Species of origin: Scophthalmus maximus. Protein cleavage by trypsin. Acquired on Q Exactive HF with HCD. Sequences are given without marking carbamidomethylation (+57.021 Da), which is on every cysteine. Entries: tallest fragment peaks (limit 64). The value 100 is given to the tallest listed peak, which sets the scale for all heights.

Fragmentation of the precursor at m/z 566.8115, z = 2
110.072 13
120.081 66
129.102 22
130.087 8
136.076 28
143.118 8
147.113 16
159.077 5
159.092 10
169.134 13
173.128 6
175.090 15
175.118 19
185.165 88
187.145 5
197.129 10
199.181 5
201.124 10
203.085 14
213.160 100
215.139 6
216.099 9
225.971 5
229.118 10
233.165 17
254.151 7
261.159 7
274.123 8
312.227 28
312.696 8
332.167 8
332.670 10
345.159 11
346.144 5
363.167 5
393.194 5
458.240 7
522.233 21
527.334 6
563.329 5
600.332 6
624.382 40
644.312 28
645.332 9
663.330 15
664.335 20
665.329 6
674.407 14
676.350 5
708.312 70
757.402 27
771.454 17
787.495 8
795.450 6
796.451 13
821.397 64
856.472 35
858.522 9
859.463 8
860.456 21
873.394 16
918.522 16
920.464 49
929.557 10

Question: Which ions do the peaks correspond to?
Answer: [(175.118, "y1+ +R"), (393.194, "y3+ +M(+15.99)A"), (522.233, "y4+ +E"), (708.312, "y5+ +W"), (821.397, "y6+ +L"), (920.464, "y7+ +V"), (213.160, "b2+ +VL"), (312.227, "b3+ +V"), (644.312, "y5-CH4SO+"), (346.144, "y5-NH3++"), (757.402, "y6-CH4SO+"), (856.472, "y7-CH4SO+"), (185.165, "a2+"), (159.092, "Imm-W")]

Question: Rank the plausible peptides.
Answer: VLVLWEM(+15.99)AR, firm

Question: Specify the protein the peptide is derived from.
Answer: Copper-transporting ATPase 2 (SMAX5B_006968, A0A2U9AWK0), residues 1297 to 1305 (shared; other genes: 5).

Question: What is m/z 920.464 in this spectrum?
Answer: Ion y7+ is the peak at m/z 920.464: the last 7 residues (VLWEMAR), charge 1+.

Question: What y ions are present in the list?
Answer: y1, y3, y4, y5, y6 and y7.